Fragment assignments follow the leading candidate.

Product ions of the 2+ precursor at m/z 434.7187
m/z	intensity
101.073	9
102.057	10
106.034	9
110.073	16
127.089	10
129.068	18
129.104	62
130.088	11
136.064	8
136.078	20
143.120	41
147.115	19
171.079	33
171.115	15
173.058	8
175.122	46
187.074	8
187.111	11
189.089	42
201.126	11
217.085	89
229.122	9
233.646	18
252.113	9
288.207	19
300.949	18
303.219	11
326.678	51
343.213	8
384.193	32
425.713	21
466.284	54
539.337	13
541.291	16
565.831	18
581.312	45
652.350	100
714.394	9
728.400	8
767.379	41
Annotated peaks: y_1 +R = 175.122 | y_2 +K = 303.219 | y_3 +Y = 466.284 | y_4 +D = 581.312 | y_5 +A = 652.350 | y_5^2 = 326.678 | y_6 +D = 767.379 | y_6^2 = 384.193 | b_2 +TD = 217.085 | a_2 = 189.089 | parent-H2O^2 = 425.713 | DA internal = 187.074 | imm Y = 136.078
Shortlist:
* TDADYKR	0.99
Error: +16.3 ppm
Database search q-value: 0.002
Protein: Foldase protein PrsA (prsA, A0AAW9K2S6)
Neutral mass: 867.423 Da
Specificity: one end was not made by the enzyme
Order not fixed by the main ion series: none

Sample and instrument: Proteolysis: trypsin. Spectra were recorded on Q Exactive HF-X using HCD fragmentation.